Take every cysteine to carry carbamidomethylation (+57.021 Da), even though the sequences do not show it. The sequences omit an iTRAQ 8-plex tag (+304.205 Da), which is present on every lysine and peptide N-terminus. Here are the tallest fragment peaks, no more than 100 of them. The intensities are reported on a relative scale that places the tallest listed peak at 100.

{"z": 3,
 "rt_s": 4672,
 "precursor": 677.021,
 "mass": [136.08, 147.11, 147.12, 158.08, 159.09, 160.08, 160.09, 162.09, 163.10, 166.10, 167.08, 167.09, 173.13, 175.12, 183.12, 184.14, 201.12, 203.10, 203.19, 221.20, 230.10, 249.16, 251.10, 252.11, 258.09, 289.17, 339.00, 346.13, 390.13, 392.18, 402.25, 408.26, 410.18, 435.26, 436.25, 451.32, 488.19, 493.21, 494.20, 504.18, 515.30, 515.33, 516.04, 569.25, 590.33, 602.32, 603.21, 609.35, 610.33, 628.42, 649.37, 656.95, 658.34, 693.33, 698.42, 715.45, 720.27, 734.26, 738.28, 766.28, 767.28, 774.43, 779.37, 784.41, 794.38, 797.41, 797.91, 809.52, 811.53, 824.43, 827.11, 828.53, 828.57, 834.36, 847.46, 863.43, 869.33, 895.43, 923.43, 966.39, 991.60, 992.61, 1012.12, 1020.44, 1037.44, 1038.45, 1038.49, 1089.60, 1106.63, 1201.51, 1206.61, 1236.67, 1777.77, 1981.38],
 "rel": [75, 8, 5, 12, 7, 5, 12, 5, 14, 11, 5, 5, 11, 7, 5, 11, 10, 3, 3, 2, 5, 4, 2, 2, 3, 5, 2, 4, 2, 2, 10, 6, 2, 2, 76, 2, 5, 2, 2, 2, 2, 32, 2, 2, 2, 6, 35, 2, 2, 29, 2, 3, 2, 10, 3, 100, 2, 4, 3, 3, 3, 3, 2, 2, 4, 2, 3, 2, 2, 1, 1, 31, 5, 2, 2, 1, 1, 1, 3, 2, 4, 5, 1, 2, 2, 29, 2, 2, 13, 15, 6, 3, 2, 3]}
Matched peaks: Y immonium = 136.08, internal-LS-CO = 173.13, y1 = 175.12, internal-LS = 201.12, internal-PC-CO = 230.10, internal-PC = 258.09, y2 = 289.17, internal-TED = 346.13, internal-DYL = 392.18, y3 = 402.25, a1 = 408.26, b1 = 436.25, b2-H2O = 515.30, y4 = 515.33, internal-PCTED = 603.21, y5 = 628.42, b3 = 693.33, y6-NH3 = 698.42, y6 = 715.45, internal-PCTEDY = 766.28, b4 = 794.38, y13++ = 797.41, y13++ M+1 = 797.91, y7 = 828.53, b5 = 923.43, y8 = 991.60, y8 M+1 = 992.61, b6-H2O = 1020.44, b6 = 1038.45, y9-NH3 = 1089.60, y9 = 1106.63, b7 = 1201.51
Peptide: MPCTEDYLSLILNR [0.99]
Calculated monoisotopic mass: 2028.0327 Da
Share of listed intensity explained: 71%
Cleavages seen: 12 of 13
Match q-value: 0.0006
From protein: Albumin (ALB, P02769)
Observed mass: 2028.041 Da

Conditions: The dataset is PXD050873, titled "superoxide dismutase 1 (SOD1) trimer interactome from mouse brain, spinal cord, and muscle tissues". This sample is of Mus musculus origin. Digestion was done with trypsin. The instrument in this experiment was 5800 TOF/TOF.